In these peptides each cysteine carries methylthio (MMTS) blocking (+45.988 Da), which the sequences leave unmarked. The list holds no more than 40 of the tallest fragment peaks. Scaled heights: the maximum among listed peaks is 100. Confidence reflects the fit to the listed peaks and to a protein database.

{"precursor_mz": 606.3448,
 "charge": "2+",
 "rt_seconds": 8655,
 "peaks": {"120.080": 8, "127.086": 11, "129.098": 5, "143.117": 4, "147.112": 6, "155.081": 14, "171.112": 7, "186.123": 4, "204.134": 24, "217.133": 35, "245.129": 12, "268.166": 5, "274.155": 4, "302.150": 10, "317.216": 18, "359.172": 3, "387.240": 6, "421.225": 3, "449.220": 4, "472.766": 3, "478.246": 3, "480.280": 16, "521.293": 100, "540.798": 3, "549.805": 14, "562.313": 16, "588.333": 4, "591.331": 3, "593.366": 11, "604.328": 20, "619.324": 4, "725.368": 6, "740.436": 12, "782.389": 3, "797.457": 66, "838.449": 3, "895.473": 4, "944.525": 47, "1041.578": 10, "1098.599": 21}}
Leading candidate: LGPFGFLYLGK 0.99
Modifications: none
Chemical formula: C62H90N12O13
Monoisotopic mass: 1210.6750 Da
Precursor error: +0.0 ppm
Intensity explained: 87%
Cleavages seen: 10 of 10
Residues whose order the peaks leave open: none
Peaks accounted for:
120.080 → immonium F
127.086 → int(GP-CO)
143.117 → a2
147.112 → y1
155.081 → int(GP)
171.112 → b2
186.123 → y2-H2O
204.134 → y2
217.133 → int(PF-CO)
245.129 → int(PF)
268.166 → b3
302.150 → int(GPF)
317.216 → y3
359.172 → int(GPFG)
449.220 → int(PFGF)
472.766 → y8++
480.280 → y4
521.293 → y9++
549.805 → y10++
591.331 → a6
593.366 → y5
619.324 → b6
725.368 → int(PFGFLY)
740.436 → y6
797.457 → y7
895.473 → b8
944.525 → y8
1041.578 → y9
1098.599 → y10

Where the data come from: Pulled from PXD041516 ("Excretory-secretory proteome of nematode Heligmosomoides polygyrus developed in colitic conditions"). The sample was taken from Heligmosomoides polygyrus bakeri. Experimental condition: material: excretory-secretory products; time: L4 stage (6 days post infection). Digestion was done with trypsin. Data were collected on LTQ Orbitrap Elite.